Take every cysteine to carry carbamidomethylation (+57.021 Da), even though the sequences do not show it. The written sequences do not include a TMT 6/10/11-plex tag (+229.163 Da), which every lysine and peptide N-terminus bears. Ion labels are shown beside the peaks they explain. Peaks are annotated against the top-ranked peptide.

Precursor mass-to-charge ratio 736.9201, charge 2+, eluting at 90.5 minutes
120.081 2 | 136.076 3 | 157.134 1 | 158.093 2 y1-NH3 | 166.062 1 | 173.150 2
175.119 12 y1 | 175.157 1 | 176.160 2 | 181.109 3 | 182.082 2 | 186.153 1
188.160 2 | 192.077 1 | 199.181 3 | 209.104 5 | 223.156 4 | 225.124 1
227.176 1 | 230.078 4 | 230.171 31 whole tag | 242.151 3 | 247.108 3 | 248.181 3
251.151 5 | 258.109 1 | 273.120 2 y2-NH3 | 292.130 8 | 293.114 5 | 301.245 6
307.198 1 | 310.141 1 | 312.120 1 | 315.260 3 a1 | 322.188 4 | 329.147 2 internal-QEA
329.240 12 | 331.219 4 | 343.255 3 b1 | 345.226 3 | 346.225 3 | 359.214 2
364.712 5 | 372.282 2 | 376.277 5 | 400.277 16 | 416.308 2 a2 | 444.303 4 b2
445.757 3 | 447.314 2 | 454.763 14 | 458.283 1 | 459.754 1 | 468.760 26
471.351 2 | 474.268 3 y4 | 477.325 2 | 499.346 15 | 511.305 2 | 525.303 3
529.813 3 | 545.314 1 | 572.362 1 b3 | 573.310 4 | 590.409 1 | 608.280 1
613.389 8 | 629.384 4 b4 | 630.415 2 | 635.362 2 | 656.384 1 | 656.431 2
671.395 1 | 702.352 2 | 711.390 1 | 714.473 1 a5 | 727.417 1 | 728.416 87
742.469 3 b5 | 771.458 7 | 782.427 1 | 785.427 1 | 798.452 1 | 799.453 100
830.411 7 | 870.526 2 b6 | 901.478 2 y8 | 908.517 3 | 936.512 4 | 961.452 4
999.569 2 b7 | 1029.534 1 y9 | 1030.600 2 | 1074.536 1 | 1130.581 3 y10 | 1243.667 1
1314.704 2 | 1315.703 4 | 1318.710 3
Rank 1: LTQGLQEALDR (confident)
Chemical formula: C60[13C]4H110N17[15N]O21; Theoretical neutral mass: 1471.8197 Da; Mass error: +4.0 ppm; Explained intensity: 15%; Protein match: Citron Rho-interacting kinase (Cit, P49025); Species: Mus musculus; Neutral mass: 1471.826 Da; Stretches of unproven order: A8-D10

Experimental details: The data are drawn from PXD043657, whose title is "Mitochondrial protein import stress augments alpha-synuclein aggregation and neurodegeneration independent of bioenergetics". Material from Mus musculus was analysed. Experimental condition: material: spinal cord, Triton X-100 insoluble fraction; extract: 0.5% Triton X-100 insoluble fraction. The peptides result from digestion with trypsin. Spectra were acquired on Orbitrap Fusion Lumos.